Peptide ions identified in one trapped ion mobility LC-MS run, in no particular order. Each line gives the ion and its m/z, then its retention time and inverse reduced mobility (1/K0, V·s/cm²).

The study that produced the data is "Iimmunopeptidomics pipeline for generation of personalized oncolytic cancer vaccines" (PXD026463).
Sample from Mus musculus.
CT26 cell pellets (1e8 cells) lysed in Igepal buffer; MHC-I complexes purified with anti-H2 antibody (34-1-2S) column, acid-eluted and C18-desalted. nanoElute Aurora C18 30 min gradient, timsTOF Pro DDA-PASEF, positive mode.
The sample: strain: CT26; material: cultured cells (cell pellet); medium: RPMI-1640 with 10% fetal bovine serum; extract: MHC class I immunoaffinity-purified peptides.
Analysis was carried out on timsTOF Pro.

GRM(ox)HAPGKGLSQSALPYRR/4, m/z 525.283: 9.8 min, 1/K0 0.830
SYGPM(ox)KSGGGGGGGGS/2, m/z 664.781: 3.6 min, 1/K0 0.924
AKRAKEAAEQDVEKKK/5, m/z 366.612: 1.0 min, 1/K0 0.727
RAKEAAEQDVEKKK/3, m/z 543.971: 1.0 min, 1/K0 0.858
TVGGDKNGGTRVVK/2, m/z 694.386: 3.6 min, 1/K0 1.034
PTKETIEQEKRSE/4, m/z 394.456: 9.9 min, 1/K0 0.755
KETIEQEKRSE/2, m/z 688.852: 9.9 min, 1/K0 0.968
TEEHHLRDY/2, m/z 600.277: 9.0 min, 1/K0 0.926
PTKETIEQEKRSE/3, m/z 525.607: 9.9 min, 1/K0 0.822
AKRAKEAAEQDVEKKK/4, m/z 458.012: 1.0 min, 1/K0 0.793
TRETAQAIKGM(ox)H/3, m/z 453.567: 3.6 min, 1/K0 0.794
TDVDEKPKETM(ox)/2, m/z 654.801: 9.2 min, 1/K0 0.955
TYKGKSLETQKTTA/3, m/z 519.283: 3.8 min, 1/K0 0.839
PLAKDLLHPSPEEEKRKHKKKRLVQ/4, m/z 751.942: 9.7 min, 1/K0 0.961
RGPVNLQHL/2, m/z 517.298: 10.4 min, 1/K0 0.879
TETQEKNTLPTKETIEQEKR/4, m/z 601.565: 9.8 min, 1/K0 0.885
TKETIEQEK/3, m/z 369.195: 1.0 min, 1/K0 0.739
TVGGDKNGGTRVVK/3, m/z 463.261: 3.6 min, 1/K0 0.794
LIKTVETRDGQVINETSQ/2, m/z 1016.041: 10.3 min, 1/K0 1.220
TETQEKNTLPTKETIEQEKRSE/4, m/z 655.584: 9.9 min, 1/K0 0.918
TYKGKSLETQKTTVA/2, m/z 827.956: 9.5 min, 1/K0 1.094
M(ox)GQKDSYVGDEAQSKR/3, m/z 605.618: 9.2 min, 1/K0 0.914
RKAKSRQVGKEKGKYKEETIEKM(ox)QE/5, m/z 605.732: 3.6 min, 1/K0 0.910
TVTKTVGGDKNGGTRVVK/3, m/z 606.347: 9.0 min, 1/K0 0.912